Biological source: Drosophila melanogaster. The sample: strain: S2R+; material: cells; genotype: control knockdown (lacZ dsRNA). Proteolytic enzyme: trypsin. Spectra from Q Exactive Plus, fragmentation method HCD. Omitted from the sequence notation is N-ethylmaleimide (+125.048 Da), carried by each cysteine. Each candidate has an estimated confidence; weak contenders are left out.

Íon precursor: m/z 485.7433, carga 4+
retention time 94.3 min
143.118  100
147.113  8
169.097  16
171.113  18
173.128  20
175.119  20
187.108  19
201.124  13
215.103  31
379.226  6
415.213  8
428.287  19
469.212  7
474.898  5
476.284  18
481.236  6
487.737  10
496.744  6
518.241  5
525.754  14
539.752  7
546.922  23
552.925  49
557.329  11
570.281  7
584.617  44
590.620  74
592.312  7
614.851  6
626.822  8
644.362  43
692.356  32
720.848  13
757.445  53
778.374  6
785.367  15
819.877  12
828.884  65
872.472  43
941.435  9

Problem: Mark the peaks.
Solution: y1 = 175.12; y4 = 476.28; y6 = 692.36; y7^2 = 415.21; y8^2 = 496.74; y11^2 = 720.85; y12^2 = 785.37; y13^2 = 828.88; y13^3 = 552.93; y14^3 = 590.62; b2 = 171.11; y8-H2O^2 = 487.74; y13-H2O^2 = 819.88; a2 = 143.12; prec-H2O^4 = 481.24; internal IS-CO = 173.13; internal IS = 201.12

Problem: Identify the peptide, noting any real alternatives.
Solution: GIISEYREYHTDTTVR (secure, 99%)